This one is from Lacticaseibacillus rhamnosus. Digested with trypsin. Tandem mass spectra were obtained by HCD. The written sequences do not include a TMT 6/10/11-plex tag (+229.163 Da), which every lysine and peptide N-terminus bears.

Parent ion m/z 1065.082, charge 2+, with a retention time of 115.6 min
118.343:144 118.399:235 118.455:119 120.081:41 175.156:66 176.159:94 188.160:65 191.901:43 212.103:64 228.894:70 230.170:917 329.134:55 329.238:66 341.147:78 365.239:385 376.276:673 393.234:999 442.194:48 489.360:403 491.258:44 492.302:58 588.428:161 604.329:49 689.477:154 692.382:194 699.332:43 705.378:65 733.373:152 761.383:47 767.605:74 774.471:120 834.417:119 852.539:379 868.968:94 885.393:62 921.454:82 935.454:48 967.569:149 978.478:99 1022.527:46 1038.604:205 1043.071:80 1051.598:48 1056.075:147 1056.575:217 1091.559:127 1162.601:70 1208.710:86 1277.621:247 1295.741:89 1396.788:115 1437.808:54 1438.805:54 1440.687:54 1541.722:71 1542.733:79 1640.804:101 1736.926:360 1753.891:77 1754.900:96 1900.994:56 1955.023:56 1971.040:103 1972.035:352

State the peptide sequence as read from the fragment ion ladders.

For precursor m/z 1065.082 and charge 2+: neutral mass 2128.149 Da.

y ladder (C-terminus first), start = water + proton (19.018):
y1 376.276: +357.258 = K(+229.16)
y2 489.360: +113.084 = L/I
y3 588.428: +99.068 = V
y4 689.477: +101.049 = T
y5 852.539: +163.062 = Y
y6 967.569: +115.030 = D
y7 1038.604: +71.035 = A
y9 1208.710: +170.106 = a gap that could be A + V, or G + L/I
y10 1295.741: +87.031 = S
y11 1396.788: +101.047 = T
y? 1736.926: +340.138 = a gap that this step does not resolve
Going from the last y ion to the whole peptide (MH+): 392.23 = Y with the terminal +229.16

In the b series, reading runs from the N-terminus and begins at a proton (1.007):
b1 393.234: +392.227 = Y with the terminal +229.16
b3 604.329: +211.095 = a gap that could be N + P
b4 733.373: +129.044 = E
b5 834.417: +101.044 = T
b6 921.454: +87.037 = S
b7 978.478: +57.024 = G
b8 1091.559: +113.081 = L/I
b9 1162.601: +71.042 = A
b10 1277.621: +115.020 = D
b11 1440.687: +163.066 = Y
b12 1541.722: +101.035 = T
b13 1640.804: +99.082 = V
b14 1753.891: +113.087 = L/I
Between the last b ion and the whole peptide (MH+ - H2O): 357.26 = K(+229.16)

Putting the steps together: Y{211.095}ETSGLADYTVLK. This is not a full sequence. L is written for L/I.

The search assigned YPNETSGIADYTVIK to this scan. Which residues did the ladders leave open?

211.095: PN, 211.096 by calculation
Its calculated mass is 2128.146 Da, and the precursor gives 2128.149.

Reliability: near certain
Peak annotations: {"y1": 376.28, "y2": 489.36, "y3": 588.43, "y4": 689.48, "y5": 852.54, "y6": 967.57, "y7": 1038.60, "y9": 1208.71, "y10": 1295.74, "y11": 1396.79, "y14": 1736.93, "y14 2+": 868.97, "b1": 393.23, "b3": 604.33, "b4": 733.37, "b5": 834.42, "b6": 921.45, "b7": 978.48, "b8": 1091.56, "b9": 1162.60, "b10": 1277.62, "b11": 1440.69, "b12": 1541.72, "b13": 1640.80, "b14": 1753.89, "a1": 365.24, "a4": 705.38, "p-H2O 2+": 1056.08, "p-NH3 2+": 1056.58, "internal PN": 212.10, "internal PNE": 341.15, "internal PNET": 442.19, "whole tag": 230.17, "b12 M+1": 1542.73, "b14 M+1": 1754.90}